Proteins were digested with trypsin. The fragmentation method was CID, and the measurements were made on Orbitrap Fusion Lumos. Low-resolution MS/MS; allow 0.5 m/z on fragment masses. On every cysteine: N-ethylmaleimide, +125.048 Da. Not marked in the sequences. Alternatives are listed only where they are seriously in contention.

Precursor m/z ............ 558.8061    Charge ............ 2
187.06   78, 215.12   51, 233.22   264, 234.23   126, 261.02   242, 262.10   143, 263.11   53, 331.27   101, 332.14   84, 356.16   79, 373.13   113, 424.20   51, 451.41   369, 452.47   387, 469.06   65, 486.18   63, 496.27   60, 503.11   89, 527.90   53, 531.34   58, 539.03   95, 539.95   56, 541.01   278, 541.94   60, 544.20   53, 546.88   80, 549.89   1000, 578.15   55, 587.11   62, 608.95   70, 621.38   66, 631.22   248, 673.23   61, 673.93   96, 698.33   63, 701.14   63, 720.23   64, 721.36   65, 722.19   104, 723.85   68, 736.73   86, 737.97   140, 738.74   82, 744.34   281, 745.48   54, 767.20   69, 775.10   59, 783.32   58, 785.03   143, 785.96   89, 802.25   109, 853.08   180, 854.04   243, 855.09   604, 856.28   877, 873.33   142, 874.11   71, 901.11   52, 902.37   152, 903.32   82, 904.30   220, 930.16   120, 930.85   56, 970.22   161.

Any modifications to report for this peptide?
No modifications to list.

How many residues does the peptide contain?
It has 10 residues.

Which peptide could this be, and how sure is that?
WGEIQTAALK (0.99)

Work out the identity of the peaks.
y(3) at 331.27; y(5) at 503.11; y(6) at 631.22; y(7) at 744.34; y(8) at 873.33; y(9) at 930.16; b(3) at 373.13; b(9) at 970.22; y(8)-NH3 at 856.28; prec-H2O++ at 549.89; y(7) M+1 at 745.48

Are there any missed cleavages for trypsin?
None.

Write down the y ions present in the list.
y3, y5, y6, y7, y8 and y9.

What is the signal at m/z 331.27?
The ion y(3) gives the peak at m/z 331.27; it corresponds to the last 3 residues (ALK), charge 1+.